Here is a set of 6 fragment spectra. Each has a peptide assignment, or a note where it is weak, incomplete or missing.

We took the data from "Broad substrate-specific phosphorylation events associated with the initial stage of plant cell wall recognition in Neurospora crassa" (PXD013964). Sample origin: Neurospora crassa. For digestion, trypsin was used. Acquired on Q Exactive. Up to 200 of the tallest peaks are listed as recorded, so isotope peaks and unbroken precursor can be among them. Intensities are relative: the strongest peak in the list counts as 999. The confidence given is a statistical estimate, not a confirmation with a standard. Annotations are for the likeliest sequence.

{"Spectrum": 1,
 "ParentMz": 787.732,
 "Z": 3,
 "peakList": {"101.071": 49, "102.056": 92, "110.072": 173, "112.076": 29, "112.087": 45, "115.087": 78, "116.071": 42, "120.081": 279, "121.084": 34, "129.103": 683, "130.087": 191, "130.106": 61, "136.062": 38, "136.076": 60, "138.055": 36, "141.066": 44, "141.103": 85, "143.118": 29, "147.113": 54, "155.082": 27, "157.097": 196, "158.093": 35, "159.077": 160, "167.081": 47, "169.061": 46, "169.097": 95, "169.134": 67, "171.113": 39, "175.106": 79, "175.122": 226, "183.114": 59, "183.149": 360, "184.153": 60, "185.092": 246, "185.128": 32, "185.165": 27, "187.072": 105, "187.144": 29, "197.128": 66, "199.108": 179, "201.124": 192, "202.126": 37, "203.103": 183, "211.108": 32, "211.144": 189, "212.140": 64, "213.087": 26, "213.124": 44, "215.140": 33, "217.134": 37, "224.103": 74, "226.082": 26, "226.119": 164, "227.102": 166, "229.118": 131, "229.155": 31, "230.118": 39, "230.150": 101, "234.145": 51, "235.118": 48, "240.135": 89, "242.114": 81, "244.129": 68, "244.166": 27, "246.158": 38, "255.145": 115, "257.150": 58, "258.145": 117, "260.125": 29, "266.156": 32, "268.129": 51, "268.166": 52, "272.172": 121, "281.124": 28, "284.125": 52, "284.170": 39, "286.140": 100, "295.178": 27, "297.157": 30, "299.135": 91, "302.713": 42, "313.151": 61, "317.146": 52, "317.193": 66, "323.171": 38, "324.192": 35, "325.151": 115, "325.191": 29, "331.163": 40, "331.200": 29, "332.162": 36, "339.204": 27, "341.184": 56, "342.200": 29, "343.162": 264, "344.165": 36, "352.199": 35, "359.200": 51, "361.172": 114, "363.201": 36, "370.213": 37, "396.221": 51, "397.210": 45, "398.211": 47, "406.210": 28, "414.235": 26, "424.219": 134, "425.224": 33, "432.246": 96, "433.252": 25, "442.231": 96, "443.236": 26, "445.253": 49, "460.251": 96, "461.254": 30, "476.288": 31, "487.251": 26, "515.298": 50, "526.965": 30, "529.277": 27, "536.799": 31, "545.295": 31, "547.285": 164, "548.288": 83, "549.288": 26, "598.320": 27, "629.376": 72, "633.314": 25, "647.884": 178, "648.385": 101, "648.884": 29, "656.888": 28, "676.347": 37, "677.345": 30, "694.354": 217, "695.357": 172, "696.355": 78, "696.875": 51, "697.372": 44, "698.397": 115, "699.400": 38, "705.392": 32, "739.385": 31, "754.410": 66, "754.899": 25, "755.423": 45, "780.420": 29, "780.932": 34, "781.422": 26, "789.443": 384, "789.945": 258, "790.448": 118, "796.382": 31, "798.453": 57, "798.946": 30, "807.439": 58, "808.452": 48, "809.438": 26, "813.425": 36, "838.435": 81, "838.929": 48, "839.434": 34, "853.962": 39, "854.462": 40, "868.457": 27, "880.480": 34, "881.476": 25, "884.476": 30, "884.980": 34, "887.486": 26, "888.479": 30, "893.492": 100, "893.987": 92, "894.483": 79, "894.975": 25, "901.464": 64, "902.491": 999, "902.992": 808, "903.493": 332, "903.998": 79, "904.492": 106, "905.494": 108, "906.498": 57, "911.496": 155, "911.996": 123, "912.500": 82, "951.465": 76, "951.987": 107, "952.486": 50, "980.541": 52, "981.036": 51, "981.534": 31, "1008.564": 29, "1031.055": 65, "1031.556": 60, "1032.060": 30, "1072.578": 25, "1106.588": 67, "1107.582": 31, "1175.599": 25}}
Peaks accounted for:
175.122  y1
246.158  y2
317.193  y3
445.253  y4
629.376  y6
796.382  y7
696.875  y12(2+)
838.435  y15(2+)
951.465  y17(2+)
203.103  b2
361.172  b4
158.093  y1-17
698.397  y7-98
813.425  y8-98
647.884  y12-98(2+)
705.392  y13-98(2+)
789.443  y15-98(2+)
853.962  y16-98(2+)
902.491  y17-98(2+)
980.541  y19-98(2+)
1031.055  y20-98(2+)
185.092  b2-18
286.140  b3-18
343.162  b4-18
442.231  b5-18
175.106  a2
240.135  internal TGV-18
242.114  internal TTG-18
258.145  internal TGV
260.125  internal TTG
284.125  internal PAD
397.210  internal PADL
101.071  imm Q
102.056  imm E
112.087  imm R-17
344.165  b4-18 M+1
443.236  b5-18 M+1
648.385  y12-98(2+) M+1
648.884  y12-98(2+) M+2
697.372  y12(2+) M+1
699.400  y7-98 M+1
789.945  y15-98(2+) M+1
790.448  y15-98(2+) M+2
838.929  y15(2+) M+1
839.434  y15(2+) M+2
854.462  y16-98(2+) M+1
902.992  y17-98(2+) M+1
903.493  y17-98(2+) M+2
903.998  y17-98(2+) M+3
981.036  y19-98(2+) M+1
981.534  y19-98(2+) M+2
1031.556  y20-98(2+) M+1
1032.060  y20-98(2+) M+2
What it could be:
* TTTGVPEPADLLRVDS[Phospho]ALQAAR - almost certain
Cleavages seen: 11 of 21

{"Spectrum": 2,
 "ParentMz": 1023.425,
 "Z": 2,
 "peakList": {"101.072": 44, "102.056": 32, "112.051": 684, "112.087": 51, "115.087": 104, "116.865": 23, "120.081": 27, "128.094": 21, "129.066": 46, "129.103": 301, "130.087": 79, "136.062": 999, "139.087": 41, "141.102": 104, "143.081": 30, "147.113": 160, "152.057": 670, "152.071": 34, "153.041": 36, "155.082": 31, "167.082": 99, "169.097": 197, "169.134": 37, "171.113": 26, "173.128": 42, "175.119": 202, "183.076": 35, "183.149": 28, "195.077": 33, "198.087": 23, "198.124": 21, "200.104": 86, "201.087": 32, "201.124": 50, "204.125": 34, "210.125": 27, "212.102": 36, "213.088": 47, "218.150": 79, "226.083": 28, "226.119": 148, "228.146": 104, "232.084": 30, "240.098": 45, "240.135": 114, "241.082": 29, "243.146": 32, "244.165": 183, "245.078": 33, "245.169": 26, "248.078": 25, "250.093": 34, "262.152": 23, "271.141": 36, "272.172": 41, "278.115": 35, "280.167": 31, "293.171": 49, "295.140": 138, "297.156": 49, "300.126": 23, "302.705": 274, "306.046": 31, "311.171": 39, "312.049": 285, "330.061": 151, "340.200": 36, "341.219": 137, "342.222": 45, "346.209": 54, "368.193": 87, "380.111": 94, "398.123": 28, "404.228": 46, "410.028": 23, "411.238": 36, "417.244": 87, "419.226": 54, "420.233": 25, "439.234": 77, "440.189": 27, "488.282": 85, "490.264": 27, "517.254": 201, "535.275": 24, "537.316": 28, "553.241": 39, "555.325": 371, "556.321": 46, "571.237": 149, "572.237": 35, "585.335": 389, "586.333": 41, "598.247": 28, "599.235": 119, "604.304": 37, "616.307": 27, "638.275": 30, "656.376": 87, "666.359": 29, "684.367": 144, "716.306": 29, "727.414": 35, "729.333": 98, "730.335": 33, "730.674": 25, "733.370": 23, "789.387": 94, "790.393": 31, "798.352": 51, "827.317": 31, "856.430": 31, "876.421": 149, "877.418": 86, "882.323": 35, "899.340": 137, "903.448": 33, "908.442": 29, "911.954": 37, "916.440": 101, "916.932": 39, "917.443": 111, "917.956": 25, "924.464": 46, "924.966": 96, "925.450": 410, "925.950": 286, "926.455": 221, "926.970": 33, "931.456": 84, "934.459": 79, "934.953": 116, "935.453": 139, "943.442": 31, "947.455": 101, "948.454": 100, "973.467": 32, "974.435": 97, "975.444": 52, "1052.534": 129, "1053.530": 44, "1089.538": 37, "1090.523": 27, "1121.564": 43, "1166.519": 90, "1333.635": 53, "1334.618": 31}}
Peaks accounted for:
175.119  y1
262.152  y2
555.325  y5
684.367  y6
1052.534  y10
716.306  y13(2+)
228.146  b2
827.317  b7
537.316  y5-18
666.359  y6-18
1121.564  y11-98
1333.635  y13-98
517.254  b5-98
729.333  b7-98
974.435  precursor-98(2+)
102.056  imm E
112.087  imm R-17
730.335  b7-98 M+1
1053.530  y10 M+1
What it could be:
* RAGYS[Phospho]PDS[Phospho]PVGDEPPVSR - highly likely
Cleavages seen: 8 of 17

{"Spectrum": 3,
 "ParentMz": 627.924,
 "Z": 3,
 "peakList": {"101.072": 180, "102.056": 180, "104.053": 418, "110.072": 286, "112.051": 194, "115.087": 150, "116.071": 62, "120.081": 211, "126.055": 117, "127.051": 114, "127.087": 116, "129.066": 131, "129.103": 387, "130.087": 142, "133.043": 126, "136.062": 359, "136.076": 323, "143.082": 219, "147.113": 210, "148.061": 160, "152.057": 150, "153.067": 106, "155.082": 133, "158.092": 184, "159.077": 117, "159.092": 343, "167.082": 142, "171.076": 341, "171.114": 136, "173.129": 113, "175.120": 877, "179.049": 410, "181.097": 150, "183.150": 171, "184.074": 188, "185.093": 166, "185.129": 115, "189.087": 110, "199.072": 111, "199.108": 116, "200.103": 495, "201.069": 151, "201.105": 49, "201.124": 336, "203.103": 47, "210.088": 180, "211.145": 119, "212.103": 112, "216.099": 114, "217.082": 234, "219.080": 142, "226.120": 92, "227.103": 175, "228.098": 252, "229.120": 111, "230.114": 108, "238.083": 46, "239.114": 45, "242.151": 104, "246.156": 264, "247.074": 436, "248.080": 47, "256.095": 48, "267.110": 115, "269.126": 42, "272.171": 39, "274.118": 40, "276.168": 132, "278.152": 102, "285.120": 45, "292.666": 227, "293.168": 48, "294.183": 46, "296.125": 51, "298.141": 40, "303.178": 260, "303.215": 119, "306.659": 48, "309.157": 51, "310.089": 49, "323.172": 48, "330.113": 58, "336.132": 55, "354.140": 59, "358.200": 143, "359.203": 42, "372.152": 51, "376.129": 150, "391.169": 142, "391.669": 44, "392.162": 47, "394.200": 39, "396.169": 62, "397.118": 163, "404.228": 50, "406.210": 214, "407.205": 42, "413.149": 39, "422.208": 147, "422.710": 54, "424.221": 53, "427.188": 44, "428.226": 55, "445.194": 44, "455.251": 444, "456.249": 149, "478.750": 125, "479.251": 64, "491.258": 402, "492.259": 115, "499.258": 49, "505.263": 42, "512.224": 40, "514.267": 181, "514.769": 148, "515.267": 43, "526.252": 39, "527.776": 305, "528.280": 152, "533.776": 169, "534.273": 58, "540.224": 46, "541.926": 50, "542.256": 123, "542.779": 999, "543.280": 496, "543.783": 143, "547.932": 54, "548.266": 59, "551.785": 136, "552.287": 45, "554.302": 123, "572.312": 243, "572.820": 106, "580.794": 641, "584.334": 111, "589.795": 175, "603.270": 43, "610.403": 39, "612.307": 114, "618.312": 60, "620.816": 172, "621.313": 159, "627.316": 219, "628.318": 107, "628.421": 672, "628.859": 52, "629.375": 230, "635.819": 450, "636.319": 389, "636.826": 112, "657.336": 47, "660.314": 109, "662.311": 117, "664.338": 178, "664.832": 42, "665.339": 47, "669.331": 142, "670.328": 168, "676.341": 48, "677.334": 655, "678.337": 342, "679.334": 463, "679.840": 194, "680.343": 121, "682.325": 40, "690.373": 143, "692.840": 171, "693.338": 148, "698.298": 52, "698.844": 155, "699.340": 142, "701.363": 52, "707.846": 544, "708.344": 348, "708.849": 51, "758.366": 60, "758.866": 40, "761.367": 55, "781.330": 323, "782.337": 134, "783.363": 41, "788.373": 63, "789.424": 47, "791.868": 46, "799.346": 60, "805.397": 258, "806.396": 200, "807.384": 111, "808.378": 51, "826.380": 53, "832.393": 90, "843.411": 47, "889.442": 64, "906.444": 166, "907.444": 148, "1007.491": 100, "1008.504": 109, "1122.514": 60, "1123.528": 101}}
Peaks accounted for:
175.120  y1
246.156  y2
181.097  y3(2+)
612.307  y6
306.659  y6(2+)
669.331  y7
832.393  y8
267.110  b2
158.092  y1-17
298.141  y6-17(2+)
799.346  y15-18(2+)
336.132  b3-98
239.114  a2
102.056  imm E
110.072  imm H
136.076  imm Y
What it could be:
* HES[Phospho]SEAESLYGPGPDAR - less likely
* HESS[Phospho]EAESLYGPGPDAR - less likely
* HESSEAES[Phospho]LYGPGPDAR - less likely
* HESSEAESLY[Phospho]GPGPDAR - less likely
The peaks do not settle the modification site.

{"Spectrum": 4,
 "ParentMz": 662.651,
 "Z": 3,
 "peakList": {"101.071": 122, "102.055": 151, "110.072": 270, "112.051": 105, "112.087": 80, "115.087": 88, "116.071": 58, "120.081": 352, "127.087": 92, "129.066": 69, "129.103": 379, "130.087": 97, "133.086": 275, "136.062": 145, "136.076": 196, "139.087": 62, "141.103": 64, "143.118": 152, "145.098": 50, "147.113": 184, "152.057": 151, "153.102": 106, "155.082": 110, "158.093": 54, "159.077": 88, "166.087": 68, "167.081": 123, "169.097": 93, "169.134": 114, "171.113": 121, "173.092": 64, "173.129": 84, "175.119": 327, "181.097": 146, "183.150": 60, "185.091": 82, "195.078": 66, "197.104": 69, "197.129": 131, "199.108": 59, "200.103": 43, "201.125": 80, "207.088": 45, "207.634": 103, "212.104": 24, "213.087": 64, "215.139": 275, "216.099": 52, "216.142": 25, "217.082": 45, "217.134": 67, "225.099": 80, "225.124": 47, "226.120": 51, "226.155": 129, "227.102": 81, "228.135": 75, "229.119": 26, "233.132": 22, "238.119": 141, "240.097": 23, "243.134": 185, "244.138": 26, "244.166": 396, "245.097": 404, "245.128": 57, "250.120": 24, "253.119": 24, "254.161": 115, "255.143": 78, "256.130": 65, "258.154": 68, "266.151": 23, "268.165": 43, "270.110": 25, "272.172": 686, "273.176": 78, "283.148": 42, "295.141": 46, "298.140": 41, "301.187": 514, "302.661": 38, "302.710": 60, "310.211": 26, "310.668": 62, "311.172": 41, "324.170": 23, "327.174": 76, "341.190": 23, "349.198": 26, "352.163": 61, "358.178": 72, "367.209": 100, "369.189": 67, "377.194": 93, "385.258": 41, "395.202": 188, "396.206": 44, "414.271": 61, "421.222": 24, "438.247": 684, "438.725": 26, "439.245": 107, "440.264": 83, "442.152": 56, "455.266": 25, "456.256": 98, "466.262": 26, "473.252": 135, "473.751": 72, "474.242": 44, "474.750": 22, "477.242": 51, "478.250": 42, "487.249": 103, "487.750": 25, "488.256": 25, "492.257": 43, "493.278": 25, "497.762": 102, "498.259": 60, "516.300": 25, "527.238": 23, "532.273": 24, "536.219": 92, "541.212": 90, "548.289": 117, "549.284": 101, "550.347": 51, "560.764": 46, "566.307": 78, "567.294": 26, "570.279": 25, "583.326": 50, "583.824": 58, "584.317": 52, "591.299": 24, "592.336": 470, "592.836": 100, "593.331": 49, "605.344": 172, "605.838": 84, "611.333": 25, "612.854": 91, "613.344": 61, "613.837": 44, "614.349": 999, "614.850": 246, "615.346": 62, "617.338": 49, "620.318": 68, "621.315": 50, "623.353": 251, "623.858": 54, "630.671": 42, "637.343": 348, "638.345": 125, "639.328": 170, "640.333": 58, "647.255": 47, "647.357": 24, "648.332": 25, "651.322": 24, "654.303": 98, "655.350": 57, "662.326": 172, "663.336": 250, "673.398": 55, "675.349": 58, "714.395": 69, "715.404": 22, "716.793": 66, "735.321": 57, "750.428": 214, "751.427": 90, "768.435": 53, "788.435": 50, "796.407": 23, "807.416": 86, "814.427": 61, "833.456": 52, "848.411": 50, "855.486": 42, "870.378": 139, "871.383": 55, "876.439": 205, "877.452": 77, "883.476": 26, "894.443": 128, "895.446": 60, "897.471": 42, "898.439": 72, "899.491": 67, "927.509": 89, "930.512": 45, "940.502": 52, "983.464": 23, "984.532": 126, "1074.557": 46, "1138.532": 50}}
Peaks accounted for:
175.119  y1
272.172  y2
536.219  y4
735.321  y6
848.411  y7
171.113  b2
395.202  b4
492.257  b5
639.328  b6
807.416  b8
894.443  b9
1138.532  b11
158.093  y1-17
254.161  y2-18
255.143  y2-17
341.190  y3-98
438.247  y4-98
566.307  y5-98
647.255  y5-17
637.343  y6-98
750.428  y7-98
897.471  y8-98
497.762  y9-98(2+)
153.102  b2-18
377.194  b4-18
474.242  b5-18
876.439  b9-18
438.725  b9-18(2+)
487.249  b10-18(2+)
560.764  b11-18(2+)
143.118  a2
367.209  a4
611.333  a6
238.119  internal PAS-18
256.130  internal PAS
358.178  internal PM[Oxidation]I
421.222  internal VSHP
101.071  imm Q
110.072  imm H
112.087  imm R-17
120.081  imm F
273.176  y2 M+1
396.206  b4 M+1
487.750  b10-18(2+) M+1
488.256  b10-18(2+) M+2
498.259  y9-98(2+) M+1
638.345  y6-98 M+1
640.333  b6 M+1
751.427  y7-98 M+1
895.446  b9 M+1
What it could be:
* AVSHPFPASPM[Oxidation]IAQPS[Phospho]PR - almost certain
Cleavages seen: 11 of 17

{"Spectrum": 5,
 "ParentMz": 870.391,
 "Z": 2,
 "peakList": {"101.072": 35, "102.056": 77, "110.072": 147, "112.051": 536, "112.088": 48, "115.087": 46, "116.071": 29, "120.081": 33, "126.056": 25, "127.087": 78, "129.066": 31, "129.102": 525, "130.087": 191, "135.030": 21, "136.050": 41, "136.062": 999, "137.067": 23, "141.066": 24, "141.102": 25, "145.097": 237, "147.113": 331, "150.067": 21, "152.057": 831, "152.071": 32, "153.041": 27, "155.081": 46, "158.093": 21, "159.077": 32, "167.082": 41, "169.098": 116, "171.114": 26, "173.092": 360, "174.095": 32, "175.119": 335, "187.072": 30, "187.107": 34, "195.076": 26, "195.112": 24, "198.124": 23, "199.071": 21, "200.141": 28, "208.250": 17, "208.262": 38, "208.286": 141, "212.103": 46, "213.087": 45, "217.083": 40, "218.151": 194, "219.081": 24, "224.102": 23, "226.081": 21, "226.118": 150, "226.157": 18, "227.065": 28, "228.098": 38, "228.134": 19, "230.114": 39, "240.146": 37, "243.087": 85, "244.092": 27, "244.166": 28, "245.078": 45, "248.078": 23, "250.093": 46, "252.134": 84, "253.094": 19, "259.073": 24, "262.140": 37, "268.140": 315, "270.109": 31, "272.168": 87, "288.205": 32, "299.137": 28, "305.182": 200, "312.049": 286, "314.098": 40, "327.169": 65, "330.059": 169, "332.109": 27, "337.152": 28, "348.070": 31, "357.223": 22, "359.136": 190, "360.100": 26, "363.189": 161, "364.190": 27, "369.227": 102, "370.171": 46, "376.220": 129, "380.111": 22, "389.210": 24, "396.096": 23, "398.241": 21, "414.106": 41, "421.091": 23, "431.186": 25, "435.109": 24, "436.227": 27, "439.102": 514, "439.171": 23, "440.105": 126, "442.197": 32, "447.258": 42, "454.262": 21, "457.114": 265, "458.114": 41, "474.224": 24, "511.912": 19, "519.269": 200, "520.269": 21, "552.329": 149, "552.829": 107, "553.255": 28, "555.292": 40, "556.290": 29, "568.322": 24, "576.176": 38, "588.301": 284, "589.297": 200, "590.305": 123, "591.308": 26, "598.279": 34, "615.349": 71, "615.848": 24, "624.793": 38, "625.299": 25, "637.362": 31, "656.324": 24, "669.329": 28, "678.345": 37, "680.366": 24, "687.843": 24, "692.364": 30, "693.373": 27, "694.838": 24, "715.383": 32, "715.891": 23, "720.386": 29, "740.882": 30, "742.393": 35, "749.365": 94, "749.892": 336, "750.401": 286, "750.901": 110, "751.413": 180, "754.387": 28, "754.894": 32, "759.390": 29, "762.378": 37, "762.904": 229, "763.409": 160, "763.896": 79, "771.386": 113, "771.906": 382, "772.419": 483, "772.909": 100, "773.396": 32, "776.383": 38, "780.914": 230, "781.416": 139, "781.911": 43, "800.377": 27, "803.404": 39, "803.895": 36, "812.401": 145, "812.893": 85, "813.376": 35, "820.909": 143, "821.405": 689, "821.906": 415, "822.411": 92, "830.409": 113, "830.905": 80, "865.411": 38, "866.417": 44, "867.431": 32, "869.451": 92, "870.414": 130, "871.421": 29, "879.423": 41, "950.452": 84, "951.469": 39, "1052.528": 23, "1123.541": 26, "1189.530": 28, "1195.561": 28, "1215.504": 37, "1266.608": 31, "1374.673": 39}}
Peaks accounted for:
147.113  y1
218.151  y2
305.182  y3
376.220  y4
447.258  y5
692.364  y8
951.469  y11
1123.541  y13
268.140  b2
436.227  b4
129.102  y1-18
130.087  y1-17
200.141  y2-18
588.301  y7-17
1374.673  y16-98
687.843  y16-98(2+)
519.269  b5-98
879.423  b9-98
950.452  b10-98
1195.561  b13-98
598.279  b13-98(2+)
1266.608  b14-98
669.329  b15-98(2+)
240.146  a2
821.405  precursor-98(2+)
212.103  internal ATG-18
230.114  internal ATG
101.072  imm Q
112.088  imm R-17
520.269  b5-98 M+1
693.373  y8 M+1
821.906  precursor-98(2+) M+1
822.411  precursor-98(2+) M+2
What it could be:
* [Gln->pyro-Glu]-QRPAT[Phospho]ATGMASGTAASAK - more likely than not
* [Gln->pyro-Glu]-QRPATAT[Phospho]GMASGTAASAK - less likely
The peaks do not settle the modification site.

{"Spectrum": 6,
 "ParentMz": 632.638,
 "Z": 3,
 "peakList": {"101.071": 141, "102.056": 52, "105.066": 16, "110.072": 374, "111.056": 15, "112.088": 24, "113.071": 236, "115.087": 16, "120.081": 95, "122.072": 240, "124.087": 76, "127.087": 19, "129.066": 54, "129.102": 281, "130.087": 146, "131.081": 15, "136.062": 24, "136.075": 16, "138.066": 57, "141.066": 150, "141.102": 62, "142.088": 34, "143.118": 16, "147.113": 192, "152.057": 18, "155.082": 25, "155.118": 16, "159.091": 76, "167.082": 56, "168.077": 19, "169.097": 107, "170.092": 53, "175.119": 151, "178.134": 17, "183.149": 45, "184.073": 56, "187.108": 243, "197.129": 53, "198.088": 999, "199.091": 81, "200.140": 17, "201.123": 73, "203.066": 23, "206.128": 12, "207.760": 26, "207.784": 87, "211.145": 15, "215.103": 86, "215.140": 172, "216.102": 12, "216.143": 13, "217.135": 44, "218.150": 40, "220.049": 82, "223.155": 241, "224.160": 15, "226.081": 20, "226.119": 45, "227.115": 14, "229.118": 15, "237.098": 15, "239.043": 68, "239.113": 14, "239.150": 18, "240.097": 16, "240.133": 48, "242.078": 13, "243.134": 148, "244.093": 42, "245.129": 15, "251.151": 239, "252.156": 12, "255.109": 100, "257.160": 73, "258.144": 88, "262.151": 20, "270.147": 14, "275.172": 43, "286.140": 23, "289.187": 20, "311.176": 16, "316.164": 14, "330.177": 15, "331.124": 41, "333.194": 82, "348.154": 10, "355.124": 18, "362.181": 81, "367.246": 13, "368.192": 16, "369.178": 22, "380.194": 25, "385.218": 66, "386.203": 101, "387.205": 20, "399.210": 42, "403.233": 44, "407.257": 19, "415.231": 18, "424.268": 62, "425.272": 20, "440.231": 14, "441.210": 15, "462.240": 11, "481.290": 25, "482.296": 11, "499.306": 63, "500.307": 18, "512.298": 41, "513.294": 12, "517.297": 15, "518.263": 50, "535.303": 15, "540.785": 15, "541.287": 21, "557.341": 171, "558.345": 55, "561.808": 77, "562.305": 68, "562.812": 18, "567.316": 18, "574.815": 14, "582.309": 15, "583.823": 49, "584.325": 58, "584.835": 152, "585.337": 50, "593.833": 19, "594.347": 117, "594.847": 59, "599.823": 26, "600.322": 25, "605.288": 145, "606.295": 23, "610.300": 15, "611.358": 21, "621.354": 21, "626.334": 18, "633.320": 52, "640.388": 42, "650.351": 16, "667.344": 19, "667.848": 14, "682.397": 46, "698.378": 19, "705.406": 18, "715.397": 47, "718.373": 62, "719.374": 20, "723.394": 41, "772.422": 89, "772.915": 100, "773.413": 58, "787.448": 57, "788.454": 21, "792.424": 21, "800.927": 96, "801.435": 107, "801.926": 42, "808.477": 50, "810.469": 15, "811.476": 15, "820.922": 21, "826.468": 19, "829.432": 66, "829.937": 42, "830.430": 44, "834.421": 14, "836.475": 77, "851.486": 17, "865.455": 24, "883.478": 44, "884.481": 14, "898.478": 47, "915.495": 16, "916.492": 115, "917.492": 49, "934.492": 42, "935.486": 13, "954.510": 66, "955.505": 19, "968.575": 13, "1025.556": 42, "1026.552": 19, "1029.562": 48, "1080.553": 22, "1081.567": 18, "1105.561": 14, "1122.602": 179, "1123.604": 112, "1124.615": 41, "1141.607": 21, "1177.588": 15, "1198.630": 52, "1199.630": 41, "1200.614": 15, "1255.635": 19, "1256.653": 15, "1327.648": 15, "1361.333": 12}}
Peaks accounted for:
147.113  y1
275.172  y2
403.233  y3
518.263  y4
605.288  y5
718.373  y6
1080.553  y9
1177.588  y10
667.344  y11(2+)
772.422  y13(2+)
800.927  y14(2+)
829.432  y15(2+)
239.043  b2
129.102  y1-18
130.087  y1-17
257.160  y2-18
258.144  y2-17
385.218  y3-18
386.203  y3-17
792.424  y14-17(2+)
820.922  y15-17(2+)
141.066  b2-98
198.088  b3-98
255.109  b4-98
621.354  b7-98
311.176  b7-98(2+)
865.455  b9-98
540.785  b11-98(2+)
331.124  internal SDQ
367.246  internal PLR
424.268  internal GPLR
101.071  imm Q
112.088  imm R-17
120.081  imm F
199.091  b3-98 M+1
387.205  y3-17 M+1
425.272  internal GPLR M+1
606.295  y5 M+1
667.848  y11(2+) M+1
719.374  y6 M+1
801.435  y14(2+) M+1
829.937  y15(2+) M+1
What it could be:
* S[Phospho]AGGPLRPFSQLSDQQK - almost certain
Cleavages seen: 12 of 16